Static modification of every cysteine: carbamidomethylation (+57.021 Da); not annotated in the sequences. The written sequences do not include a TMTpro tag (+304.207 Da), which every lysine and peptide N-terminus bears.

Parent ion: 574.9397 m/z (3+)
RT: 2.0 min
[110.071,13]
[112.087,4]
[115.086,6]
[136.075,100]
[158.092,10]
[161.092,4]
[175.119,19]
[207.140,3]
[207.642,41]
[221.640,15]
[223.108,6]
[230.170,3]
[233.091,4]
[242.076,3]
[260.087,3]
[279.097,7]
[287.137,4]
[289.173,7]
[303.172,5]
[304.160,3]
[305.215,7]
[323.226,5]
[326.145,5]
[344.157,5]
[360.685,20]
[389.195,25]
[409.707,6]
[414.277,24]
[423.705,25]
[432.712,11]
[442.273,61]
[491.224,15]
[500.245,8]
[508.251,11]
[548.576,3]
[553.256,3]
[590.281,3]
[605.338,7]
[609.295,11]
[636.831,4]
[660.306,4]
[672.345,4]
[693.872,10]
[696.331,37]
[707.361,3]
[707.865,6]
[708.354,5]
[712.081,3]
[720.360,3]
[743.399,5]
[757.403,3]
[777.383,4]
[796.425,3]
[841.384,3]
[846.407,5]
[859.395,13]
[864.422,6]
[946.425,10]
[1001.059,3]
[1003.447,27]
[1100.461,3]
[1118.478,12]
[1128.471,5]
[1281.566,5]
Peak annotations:
y1	175.119
y2	304.160
y4	508.251
y5	609.295
y6	696.331
y7	859.395
y8	946.425
y9	1003.447
y10	1118.478
b1	442.273
b1²⁺	221.640
b2	605.338
b2²⁺	303.172
b3	720.360
b3²⁺	360.685
b4	777.383
b4²⁺	389.195
b5	864.422
b5²⁺	432.712
y1-NH3	158.092
y2-NH3	287.137
y3-NH3	344.157
y4-NH3	491.224
y7-H2O	841.384
y10-H2O	1100.461
b5-H2O	846.407
b5-H2O²⁺	423.705
a1	414.277
internal DGS-H2O	242.076
internal DGS	260.087
internal YD	279.097
imm H	110.071
imm R-NH3	112.087
imm Y	136.075
cleaved tag	305.215
Possible identities:
* HYDGSYSTFGER - very high
Cleavages seen: 10 of 11
Source protein: Alpha-2-macroglobulin (A2M, P01023)
Protein's organism: Homo sapiens
Observed mass: 1721.797 Da
Order taken from the database: F9-G10

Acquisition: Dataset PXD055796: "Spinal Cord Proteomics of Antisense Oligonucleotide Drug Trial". The sample was taken from Homo sapiens. Post-mortem spinal cord tissue from C9orf72 ALS patients treated with the antisense oligonucleotide BIIB078, untreated C9orf72 ALS cases and controls was profiled by global proteomics to assess target engagement and proteome changes. Samples were TMT-multiplexed in two batches, each fractionated offline by high-pH reversed-phase chromatography. Recorded for this sample: run type: fraction series; material: spinal cord tissue; extract: high-pH reversed-phase peptide fraction; fraction: 55. Proteins were digested with trypsin. The peptide ions were fragmented by HCD; the mass spectrometer was Orbitrap Astral.